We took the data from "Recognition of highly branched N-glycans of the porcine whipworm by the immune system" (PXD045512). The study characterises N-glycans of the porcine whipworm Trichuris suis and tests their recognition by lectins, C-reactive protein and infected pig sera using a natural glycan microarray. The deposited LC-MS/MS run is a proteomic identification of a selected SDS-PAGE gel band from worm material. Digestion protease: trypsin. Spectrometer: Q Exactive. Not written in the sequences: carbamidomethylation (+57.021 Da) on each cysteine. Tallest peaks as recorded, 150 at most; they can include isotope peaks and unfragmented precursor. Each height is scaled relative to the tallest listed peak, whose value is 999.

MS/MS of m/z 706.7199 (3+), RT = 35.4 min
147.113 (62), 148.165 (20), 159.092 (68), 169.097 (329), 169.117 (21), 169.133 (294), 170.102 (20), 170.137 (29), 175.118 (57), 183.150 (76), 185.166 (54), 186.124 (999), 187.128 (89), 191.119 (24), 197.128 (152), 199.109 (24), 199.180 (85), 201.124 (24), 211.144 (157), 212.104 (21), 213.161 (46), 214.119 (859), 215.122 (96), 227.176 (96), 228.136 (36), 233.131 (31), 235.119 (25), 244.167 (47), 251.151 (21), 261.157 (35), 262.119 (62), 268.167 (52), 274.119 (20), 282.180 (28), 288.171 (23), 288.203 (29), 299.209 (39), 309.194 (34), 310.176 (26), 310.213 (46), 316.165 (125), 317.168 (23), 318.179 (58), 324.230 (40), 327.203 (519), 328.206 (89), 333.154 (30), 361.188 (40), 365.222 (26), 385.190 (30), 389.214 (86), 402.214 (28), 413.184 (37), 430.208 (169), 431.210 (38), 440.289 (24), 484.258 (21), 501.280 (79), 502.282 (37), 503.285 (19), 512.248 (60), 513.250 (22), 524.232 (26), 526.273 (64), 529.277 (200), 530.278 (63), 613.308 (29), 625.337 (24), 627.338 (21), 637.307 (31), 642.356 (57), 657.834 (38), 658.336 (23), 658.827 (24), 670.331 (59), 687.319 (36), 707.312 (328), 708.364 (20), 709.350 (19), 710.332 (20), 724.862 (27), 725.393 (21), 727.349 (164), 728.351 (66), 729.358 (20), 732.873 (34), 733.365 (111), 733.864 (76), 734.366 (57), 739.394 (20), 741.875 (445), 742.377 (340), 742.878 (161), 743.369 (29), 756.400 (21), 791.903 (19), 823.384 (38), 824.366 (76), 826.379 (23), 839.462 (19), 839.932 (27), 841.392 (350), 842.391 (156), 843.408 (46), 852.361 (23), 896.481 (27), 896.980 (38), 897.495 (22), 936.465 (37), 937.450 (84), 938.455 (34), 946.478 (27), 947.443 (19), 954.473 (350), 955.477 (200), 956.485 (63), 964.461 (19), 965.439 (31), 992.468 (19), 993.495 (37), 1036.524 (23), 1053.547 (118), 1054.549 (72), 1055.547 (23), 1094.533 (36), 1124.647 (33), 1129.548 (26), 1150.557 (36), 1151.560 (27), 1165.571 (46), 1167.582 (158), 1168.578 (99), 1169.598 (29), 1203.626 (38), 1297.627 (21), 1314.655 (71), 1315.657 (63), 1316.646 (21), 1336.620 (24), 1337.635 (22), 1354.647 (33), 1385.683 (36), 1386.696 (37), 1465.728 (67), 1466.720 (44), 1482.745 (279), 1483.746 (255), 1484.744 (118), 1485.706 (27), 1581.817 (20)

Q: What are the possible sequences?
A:
1. NVILPVPAFNVINGGSHAGNK [99%]

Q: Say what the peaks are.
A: 147.113 [y1], 261.157 [y2], 318.179 [y3], 389.214 [y4], 526.273 [y5], 613.308 [y6], 670.331 [y7], 727.349 [y8], 841.392 [y9], 954.473 [y10], 1053.547 [y11], 1167.582 [y12], 1314.655 [y13], 657.834 [y13^2+], 1385.683 [y14], 1482.745 [y15], 741.875 [y15^2+], 1581.817 [y16], 839.932 [y17^2+], 896.481 [y18^2+], 214.119 [b2], 327.203 [b3], 440.289 [b4], 710.332 [y8-17], 823.384 [y9-18], 824.366 [y9-17], 936.465 [y10-18], 937.450 [y10-17], 1036.524 [y11-17], 1150.557 [y12-17], 1297.627 [y13-17], 1465.728 [y15-17], 732.873 [y15-18^2+], 733.365 [y15-17^2+], 309.194 [b3-18], 310.176 [b3-17], 186.124 [a2], 299.209 [a3], 169.097 [int. PA], 169.133 [int. PV-28], 183.150 [int. LP-28], 185.166 [int. VI-28], 197.128 [int. PV], 199.180 [int. IL-28], 211.144 [int. LP], 213.161 [int. VI], 227.176 [int. IL], 228.136 [int. IN], 262.119 [int. FN], 268.167 [int. VPA], 310.213 [int. LPV], 316.165 [int. PAF], 324.230 [int. ILP], 333.154 [int. AFN], 361.188 [int. FNV], 430.208 [int. PAFN], 529.277 [int. PAFNV], 170.102 [int. PA M+1], 170.137 [int. PV-28 M+1], 187.128 [a2 M+1], 215.122 [b2 M+1], 317.168 [int. PAF M+1], 328.206 [b3 M+1], 431.210 [int. PAFN M+1], 530.278 [int. PAFNV M+1], 658.336 [y13^2+ M+1], 728.351 [y8 M+1], 729.358 [y8 M+2], 733.864 [y15-17^2+ M+1], 734.366 [y15-17^2+ M+2], 742.377 [y15^2+ M+1], 742.878 [y15^2+ M+2], 842.391 [y9 M+1], 896.980 [y18^2+ M+1], 938.455 [y10-17 M+1], 955.477 [y10 M+1], 956.485 [y10 M+2], 1054.549 [y11 M+1], 1055.547 [y11 M+2], 1151.560 [y12-17 M+1], 1168.578 [y12 M+1], 1315.657 [y13 M+1], 1386.696 [y14 M+1], 1466.720 [y15-17 M+1], 1483.746 [y15 M+1], 1484.744 [y15 M+2]

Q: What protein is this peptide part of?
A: Enolase (M513_09564, A0A085LX43), residues 208 to 228 (not unique: other genes encoding it, 1).

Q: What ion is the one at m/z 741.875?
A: m/z 741.875 is labelled y15^2+, which refers to the last 15 residues (PAFNVINGGSHAGNK), charge 2+.